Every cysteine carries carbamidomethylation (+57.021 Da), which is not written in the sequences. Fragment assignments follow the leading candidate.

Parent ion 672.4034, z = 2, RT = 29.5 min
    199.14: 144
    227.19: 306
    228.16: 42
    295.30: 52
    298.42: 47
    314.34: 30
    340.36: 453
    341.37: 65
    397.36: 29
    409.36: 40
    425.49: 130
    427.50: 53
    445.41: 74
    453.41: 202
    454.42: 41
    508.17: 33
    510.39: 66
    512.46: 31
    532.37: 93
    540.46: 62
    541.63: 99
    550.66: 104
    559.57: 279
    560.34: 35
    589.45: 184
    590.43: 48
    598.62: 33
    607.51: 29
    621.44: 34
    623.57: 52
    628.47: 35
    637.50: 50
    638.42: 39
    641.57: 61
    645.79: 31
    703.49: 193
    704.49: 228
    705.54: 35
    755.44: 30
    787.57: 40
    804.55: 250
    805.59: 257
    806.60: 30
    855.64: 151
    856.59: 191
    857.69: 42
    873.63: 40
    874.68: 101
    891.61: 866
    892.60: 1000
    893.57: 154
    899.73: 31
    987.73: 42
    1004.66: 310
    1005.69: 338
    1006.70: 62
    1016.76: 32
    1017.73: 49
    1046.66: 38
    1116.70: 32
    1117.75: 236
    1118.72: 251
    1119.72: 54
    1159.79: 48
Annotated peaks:
298.42	y2 +IR[Label:13C(6)15N(4)]
445.41	y3 +F
532.37	y4 +S
589.45	y5 +G
703.49	y6 +N
804.55	y7 +T
891.61	y8 +S
1004.66	y9 +I
1117.75	y10 +L
559.57	y10²⁺
227.19	b2 +LI
340.36	b3 +L
453.41	b4 +I
540.46	b5 +S
641.57	b6 +T
755.44	b7 +N
899.73	b9 +GS
1046.66	b10 +F
1159.79	b11 +I
787.57	y7-NH3
873.63	y8-H2O
550.66	y10-H2O²⁺
623.57	b6-H2O
425.49	a4
512.46	a5
454.42	b4 M+1
590.43	y5 M+1
Match: LILISTNGSFIR[Label:13C(6)15N(4)]
Estimated confidence: confident, 99%
Molecular formula: C55[13C]6H104N12[15N]4O17 | Error: +5.5 ppm | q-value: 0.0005 | Protein: WD repeat-containing protein 82 (Wdr82, Q8BFQ4) | Protein's organism: Mus musculus | Observed mass: 1342.792 Da | Order taken from the database: none

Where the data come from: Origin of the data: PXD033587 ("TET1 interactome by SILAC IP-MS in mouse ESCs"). This one is from Mus musculus. Sample conditions: material: embryonic stem cells; silac mix: empty vector IP (light) vs Tet1 FLAG IP (heavy). Digest: trypsin. MS/MS on LTQ Orbitrap Velos, fragmentation by CID. Expect fragment mass errors of up to 0.5 m/z.